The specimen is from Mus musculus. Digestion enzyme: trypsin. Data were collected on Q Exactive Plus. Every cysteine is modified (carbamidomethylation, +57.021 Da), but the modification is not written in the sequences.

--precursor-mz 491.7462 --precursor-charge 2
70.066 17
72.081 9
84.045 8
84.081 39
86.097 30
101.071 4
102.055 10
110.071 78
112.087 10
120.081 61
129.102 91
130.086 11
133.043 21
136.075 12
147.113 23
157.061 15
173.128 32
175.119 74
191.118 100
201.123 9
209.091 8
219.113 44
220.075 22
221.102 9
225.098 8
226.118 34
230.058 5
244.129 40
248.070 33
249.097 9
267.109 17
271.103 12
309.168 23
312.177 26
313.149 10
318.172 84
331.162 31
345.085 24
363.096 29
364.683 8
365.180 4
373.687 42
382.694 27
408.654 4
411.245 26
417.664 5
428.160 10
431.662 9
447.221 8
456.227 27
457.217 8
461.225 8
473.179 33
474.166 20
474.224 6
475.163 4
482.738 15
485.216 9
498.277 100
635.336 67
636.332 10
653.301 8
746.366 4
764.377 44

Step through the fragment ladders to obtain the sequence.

With m/z 491.7462 and charge 2+, the precursor has a neutral mass of 981.478 Da.

y ladder, read from the C-terminal end, beginning with water plus a proton (19.018):
y1 175.119: +156.101 = R
y2 312.177: +137.058 = H
y3 411.245: +99.068 = V
y4 498.277: +87.032 = S
y5 635.336: +137.059 = H
y6 764.377: +129.041 = E
The last y ion falls 218.11 short of MH+, which corresponds to possibly A + F (order not shown)

For the b series, read from the N-terminus and start from a proton (1.007):
b2 219.113: +218.106 = possibly A + F (order not shown)
b4 485.216: +266.103 = possibly E + H (order not shown)

So far the sequence reads [gap 218.106]EHSVHR, with masses in place of the unread parts.

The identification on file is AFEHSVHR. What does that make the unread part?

- AF: calculated 218.106, observed 218.106
Peptide mass: 981.478 Da (calculated).

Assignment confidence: very high, 99%
Assignments:
191.118: a2
498.277: y4
318.172: y5^2
110.071: imm(H)
175.119: y1
635.336: y5
120.081: imm(F)
764.377: y6
219.113: b2
373.687: y6-H2O^2
456.227: y7^2
382.694: y6^2
312.177: y2
411.245: y3
309.168: y5-H2O^2
267.109: int. EH
482.738: prec-H2O^2
112.087: imm(R-NH3)
102.055: imm(E)
72.081: imm(V)
249.097: int. EH-H2O
485.216: b4
225.098: int. HS
447.221: y7-H2O^2
461.225: int. HSVH
84.045: imm(E-H2O)
653.301: b6-H2O
457.217: a4
746.366: y6-H2O